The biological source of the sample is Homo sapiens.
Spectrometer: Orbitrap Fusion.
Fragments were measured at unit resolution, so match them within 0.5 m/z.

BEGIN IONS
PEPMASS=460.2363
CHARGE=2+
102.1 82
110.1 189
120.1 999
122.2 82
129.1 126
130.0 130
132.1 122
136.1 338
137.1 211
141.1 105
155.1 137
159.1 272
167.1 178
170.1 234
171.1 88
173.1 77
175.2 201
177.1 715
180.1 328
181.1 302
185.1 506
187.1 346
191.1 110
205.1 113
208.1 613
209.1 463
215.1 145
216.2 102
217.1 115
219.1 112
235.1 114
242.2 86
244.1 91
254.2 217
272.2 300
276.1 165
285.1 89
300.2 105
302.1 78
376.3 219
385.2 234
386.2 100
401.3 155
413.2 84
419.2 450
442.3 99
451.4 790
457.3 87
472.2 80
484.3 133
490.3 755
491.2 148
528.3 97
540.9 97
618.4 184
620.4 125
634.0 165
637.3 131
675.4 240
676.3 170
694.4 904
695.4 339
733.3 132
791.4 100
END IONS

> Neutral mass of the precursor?
From (m/z − 1.00728) × 2 we get 918.458 Da.

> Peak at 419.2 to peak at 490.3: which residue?
The gap comes to 71.1. The residue that fits is alanine (A), residue mass 71.0.

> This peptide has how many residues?
Number of residues: 8.

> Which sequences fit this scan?
QPGFAFSR(+10.01) (secure)

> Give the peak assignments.
120.1 [imm F], 694.4 [y(6)], 451.4 [parent-H2O++], 490.3 [y(4)], 208.1 [b(2)-H2O], 185.1 [y(1)], 419.2 [y(3)], 695.4 [y(6) isotope], 272.2 [y(2)], 254.2 [y(2)-H2O], 167.1 [y(1)-H2O], 401.3 [y(3)-H2O], 491.2 [y(4) isotope], 637.3 [y(5)], 620.4 [y(5)-NH3 or a(6)], 791.4 [y(7)], 413.2 [b(4)-NH3], 472.2 [y(4)-H2O]

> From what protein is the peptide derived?
Polycomb protein SUZ12 (SUZ12, Q15022), residues 509 to 516.

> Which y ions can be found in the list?
y1, y2, y3, y4, y5, y6 and y7.

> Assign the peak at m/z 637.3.
The signal at m/z 637.3 is annotated y(5): the last 5 residues (FAFSR), charge 1+.